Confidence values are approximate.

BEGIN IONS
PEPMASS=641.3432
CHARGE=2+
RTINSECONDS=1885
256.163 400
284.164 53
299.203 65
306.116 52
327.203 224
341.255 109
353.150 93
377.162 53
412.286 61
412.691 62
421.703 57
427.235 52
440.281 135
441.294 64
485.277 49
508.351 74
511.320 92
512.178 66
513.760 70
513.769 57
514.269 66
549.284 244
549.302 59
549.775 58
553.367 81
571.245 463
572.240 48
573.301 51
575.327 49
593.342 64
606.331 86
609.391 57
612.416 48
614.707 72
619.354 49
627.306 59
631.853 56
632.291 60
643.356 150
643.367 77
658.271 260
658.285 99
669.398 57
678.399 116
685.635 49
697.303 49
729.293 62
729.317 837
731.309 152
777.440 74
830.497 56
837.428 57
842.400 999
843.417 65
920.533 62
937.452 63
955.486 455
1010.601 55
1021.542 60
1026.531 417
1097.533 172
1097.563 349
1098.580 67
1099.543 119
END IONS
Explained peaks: y8 = 842.400, y7 = 729.317, y5 = 571.245, y9 = 955.486, y10 = 1026.531, b3 = 256.163, y11 = 1097.563, y11++ = 549.284, b4 = 327.203, b5 = 440.281, y6 = 658.285, b6 = 553.367, y10++ = 513.760, y8-H2O++ = 412.691, y8++ = 421.703, b9-H2O = 830.497, y3 = 377.162
Top candidate: AIAALIASHGDDK
P(correct): 0.99
Alternative assignments: none in contention
Modifications: none; Chemical formula: C55H92N16O19; Calculated mass: 1280.6725 Da; Matched intensity: 59%; Backbone bonds with an ion: 8 of 12; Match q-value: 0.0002; Measured neutral mass: 1280.672 Da; Order not fixed by the main ion series: A1-I2, H9-G10, D11-K13

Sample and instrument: Sample source (organism): Candidatus Lokiarchaeum ossiferum. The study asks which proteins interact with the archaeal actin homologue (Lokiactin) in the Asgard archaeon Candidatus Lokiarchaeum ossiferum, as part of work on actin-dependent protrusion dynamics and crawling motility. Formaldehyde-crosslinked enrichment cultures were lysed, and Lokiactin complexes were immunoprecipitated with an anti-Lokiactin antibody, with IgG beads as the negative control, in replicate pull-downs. Mild formaldehyde crosslinking, detergent lysis, anti-Lokiactin or IgG magnetic-bead IP; on-bead LysC/trypsin digestion, C18 StageTips; nanoLC (Aurora C18, 60 min gradient) on timsTOF HT in DDA-PASEF mode; FragPipe label-free quantification. Sample conditions: material: formaldehyde-crosslinked cell lysate; treatment: IgG beads (control); extract: immunoprecipitation, on-bead digest. Digest: trypsin. Mass spectrometer used: timsTOF HT.